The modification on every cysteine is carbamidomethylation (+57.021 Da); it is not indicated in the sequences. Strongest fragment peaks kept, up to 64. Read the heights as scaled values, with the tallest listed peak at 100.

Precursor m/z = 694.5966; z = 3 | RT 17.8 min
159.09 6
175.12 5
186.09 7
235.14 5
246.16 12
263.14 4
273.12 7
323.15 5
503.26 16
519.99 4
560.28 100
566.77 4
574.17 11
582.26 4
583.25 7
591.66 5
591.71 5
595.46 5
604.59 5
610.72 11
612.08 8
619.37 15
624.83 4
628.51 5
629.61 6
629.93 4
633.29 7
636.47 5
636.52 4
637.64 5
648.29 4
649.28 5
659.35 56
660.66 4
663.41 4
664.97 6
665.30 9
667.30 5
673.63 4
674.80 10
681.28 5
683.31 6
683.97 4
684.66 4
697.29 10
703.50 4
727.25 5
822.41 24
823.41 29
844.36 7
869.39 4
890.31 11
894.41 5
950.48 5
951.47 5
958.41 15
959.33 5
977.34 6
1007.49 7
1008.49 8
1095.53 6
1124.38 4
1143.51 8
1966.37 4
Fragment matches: 175.12: y1, 583.25: y5, 697.29: y6, 844.36: y7, 958.41: y8, 727.25: b8, 890.31: b9, 977.34: b10, 1124.38: b11, 633.29: y6-CH4SO, 894.41: y8-CH4SO, 959.33: b10-H2O
Best candidate: GGHMDDGGYSM(+15.99)NFNM(+15.99)SSSR
P(correct): 90%
Precursor error: +0.3 ppm
Matched intensity: 15%
Backbone bonds with an ion: 8 of 18
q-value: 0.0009
Order not fixed by the main ion series: G1-G8, M15-S18

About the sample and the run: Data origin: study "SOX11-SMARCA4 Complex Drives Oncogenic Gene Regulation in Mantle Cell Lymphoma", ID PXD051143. The sample was prepared from Homo sapiens. Doxycycline and biotin 24 h; nuclear extracts pulled down on streptavidin magnetic beads, eluted in Laemmli buffer, trypsin digested; nanoLC C18 210 min gradient, Orbitrap Fusion Lumos DDA positive mode, CID ion trap MS2. Sample details: strain: JVM2; material: nuclear protein extract; genotype: BioID2 only (control); treatment: doxycycline 0.1 ug/mL and biotin 50 uM; time: 24 h; extract: streptavidin pull-down of biotinylated proteins. The protease used was trypsin. Setup: Orbitrap Fusion Lumos, HCD.